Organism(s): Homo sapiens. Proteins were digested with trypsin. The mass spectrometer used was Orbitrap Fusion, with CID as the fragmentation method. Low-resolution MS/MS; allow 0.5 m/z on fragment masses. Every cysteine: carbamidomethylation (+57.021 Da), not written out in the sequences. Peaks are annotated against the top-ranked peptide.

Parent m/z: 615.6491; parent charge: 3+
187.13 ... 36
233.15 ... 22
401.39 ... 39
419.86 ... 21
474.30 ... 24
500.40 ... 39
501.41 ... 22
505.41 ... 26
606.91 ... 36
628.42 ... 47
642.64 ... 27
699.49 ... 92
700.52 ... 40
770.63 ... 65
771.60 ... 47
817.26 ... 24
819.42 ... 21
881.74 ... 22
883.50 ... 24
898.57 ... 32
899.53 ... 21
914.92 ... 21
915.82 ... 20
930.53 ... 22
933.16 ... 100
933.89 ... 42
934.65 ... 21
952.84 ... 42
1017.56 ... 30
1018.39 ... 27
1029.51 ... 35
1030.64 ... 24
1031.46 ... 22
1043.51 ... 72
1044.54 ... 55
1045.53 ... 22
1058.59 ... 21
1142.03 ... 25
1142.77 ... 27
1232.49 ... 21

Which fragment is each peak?
mz,ion
699.49,y6
770.63,y7 or b14-H2O²⁺
628.42,y5
700.52,y6 iso1
500.40,y4
401.39,y3
898.57,y8
642.64,y11²⁺
505.41,b4 or y9-NH3²⁺
474.30,b8²⁺
233.15,a2
819.42,b7
899.53,y8 iso1

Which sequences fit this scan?
FLEDGPCQQAAQVLIR [almost certain, 99%]

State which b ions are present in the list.
b7 and b8.

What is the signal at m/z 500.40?
m/z 500.40 represents y4, namely the last 4 residues (VLIR), charge 1+.

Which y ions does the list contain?
y3, y4, y5, y6, y8 and y11.

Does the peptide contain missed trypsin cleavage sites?
Missed cleavages: none.